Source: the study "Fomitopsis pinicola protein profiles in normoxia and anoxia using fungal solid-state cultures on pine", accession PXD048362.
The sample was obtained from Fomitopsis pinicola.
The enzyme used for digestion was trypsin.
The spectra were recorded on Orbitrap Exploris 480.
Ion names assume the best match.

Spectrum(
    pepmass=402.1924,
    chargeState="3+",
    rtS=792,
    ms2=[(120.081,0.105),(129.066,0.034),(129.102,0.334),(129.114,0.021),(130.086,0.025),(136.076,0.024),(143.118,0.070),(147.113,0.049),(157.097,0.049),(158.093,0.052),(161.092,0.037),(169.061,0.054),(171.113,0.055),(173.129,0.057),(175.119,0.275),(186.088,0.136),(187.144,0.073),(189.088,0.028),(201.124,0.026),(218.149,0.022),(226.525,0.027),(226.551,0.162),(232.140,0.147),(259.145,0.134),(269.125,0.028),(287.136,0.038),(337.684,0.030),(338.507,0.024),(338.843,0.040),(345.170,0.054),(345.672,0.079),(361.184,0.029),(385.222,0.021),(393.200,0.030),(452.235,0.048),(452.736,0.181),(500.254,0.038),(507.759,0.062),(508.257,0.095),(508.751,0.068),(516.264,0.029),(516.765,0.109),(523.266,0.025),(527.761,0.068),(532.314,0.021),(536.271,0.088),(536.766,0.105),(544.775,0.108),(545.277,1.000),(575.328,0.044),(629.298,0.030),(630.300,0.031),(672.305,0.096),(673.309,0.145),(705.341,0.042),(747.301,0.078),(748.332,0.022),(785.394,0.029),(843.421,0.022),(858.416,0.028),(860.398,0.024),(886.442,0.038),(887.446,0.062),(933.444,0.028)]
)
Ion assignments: y1+ +K 147.11; y3+ +TH 385.22; y4+ +D 500.25; y6+ +SC[+57.0215] 747.30; y7+ +I 860.40; b2+ +GV 157.10; b4+ +TS 345.17; y1-NH3+ 130.09; a2+ 129.10
Rank 1: GVTSISC[+57.0215]DTHK
Assignment confidence: 0.90
Modified residues: carbamidomethylation on C7 | Explained intensity: 13% | Backbone bonds with an ion: 6 of 10 | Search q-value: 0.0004 | Precursor neutral mass: 1203.555 Da | Stretches of unproven order: G1-V2, T3-S4, S6-C7, T9-H10